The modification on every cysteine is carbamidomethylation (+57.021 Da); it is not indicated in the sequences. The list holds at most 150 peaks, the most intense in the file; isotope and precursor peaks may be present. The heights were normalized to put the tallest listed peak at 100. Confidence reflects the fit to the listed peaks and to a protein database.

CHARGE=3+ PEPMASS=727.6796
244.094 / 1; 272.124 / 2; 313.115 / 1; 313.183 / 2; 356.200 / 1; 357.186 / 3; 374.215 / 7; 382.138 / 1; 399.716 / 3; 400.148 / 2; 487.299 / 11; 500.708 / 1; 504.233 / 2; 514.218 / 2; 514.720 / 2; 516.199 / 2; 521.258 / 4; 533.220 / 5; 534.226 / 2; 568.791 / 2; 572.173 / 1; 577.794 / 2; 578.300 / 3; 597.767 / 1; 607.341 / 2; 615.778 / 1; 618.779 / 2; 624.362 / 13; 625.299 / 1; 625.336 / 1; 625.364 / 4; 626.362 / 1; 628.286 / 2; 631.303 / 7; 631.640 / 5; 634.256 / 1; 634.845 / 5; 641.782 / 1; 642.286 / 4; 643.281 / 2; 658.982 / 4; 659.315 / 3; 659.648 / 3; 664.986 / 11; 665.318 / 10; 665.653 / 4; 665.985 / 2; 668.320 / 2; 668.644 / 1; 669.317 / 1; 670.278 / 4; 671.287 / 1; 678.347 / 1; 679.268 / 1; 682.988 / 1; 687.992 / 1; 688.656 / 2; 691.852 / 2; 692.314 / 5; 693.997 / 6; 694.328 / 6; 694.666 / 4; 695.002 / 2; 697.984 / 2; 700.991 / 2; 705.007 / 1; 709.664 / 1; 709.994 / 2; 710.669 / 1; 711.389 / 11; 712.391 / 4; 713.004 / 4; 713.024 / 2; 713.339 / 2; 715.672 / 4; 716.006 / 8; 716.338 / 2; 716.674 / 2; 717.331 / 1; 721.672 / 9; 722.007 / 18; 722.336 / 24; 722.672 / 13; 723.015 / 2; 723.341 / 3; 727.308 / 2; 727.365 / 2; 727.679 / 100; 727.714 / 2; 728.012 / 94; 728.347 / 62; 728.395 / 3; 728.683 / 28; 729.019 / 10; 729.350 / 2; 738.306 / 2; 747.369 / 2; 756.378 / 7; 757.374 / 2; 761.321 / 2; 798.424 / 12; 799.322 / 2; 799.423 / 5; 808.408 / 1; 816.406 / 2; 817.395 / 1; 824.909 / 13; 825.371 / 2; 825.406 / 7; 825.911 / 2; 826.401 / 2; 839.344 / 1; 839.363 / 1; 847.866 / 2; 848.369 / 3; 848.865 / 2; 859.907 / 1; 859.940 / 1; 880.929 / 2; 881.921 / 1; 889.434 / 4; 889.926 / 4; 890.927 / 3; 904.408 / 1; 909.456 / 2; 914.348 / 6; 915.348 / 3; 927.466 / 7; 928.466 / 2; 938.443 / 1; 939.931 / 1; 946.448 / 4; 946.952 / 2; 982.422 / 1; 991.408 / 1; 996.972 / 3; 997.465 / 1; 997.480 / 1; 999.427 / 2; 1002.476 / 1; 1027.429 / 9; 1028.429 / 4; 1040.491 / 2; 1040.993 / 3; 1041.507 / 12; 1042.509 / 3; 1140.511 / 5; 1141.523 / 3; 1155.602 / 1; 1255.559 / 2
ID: TSTNEHEDLLNESSHIAQR
Match probability: 99%
Elemental formula: C88H141N29O36 | Theoretical neutral mass: 2180.0094 Da | Precursor error: +3.5 ppm | Bonds covered: 17 of 18
Fragment assignments:
internal NE 244.094
b3-H2O 272.124
y6++ 356.200
y3-NH3 357.186
y3 374.215
internal HED 382.138
y7++ 399.716
y4 487.299
b9++ 514.218
b9++ M+1 514.720
b5-NH3 516.199
y9++ 521.258
b5 533.220
b5 M+1 534.226
y10-H2O++ 568.791
y10++ 577.794
b11-H2O++ 618.779
y5 624.362
y11-H2O++ 625.336
y5 M+1 625.364
y5 M+2 626.362
y16+++ 631.303
y16+++ M+1 631.640
a6 642.286
y17+++ 664.986
y17+++ M+1 665.318
y17+++ M+2 665.653
y17+++ M+3 665.985
b6 670.278
b6 M+1 671.287
y12++ 691.852
b12++ 692.314
y18+++ 693.997
y18+++ M+1 694.328
y18+++ M+2 694.666
y18+++ M+3 695.002
y6 711.389
y6 M+1 712.391
precursor-H2O+++ 721.672
precursor-NH3+++ 722.007
precursor-NH3+++ M+1 722.336
precursor-NH3+++ M+2 722.672
precursor+++ 727.679
precursor+++ M+1 728.012
precursor+++ M+2 728.347
precursor+++ M+3 728.683
y13-H2O++ 747.369
y13++ 756.378
y7 798.424
b7 799.322
y7 M+1 799.423
y14++ 824.909
y14++ M+1 825.406
y14++ M+2 825.911
b15-NH3++ 839.344
b15++ 847.866
b15++ M+1 848.369
b15++ M+2 848.865
y15++ 889.434
b16++ 904.408
y8-H2O 909.456
b8 914.348
b8 M+1 915.348
y8 927.466
y8 M+1 928.466
b17++ 939.931
y16++ 946.448
y16++ M+1 946.952
y17++ 996.972
y17++ M+1 997.465
y17++ M+1 997.480
b9 1027.429
b9 M+1 1028.429
y18++ 1040.491
y18++ M+1 1040.993
y9 1041.507
y9 M+1 1042.509
b10 1140.511
b10 M+1 1141.523

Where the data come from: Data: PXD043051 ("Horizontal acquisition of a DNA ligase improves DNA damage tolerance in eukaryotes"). The sample was taken from Adineta vaga. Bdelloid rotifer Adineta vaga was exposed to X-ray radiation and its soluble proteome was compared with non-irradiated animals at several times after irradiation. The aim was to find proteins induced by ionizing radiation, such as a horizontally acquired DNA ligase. Recorded for this sample: material: whole animal soluble protein extract. The enzyme used for digestion was trypsin. MS/MS acquired on timsTOF Pro.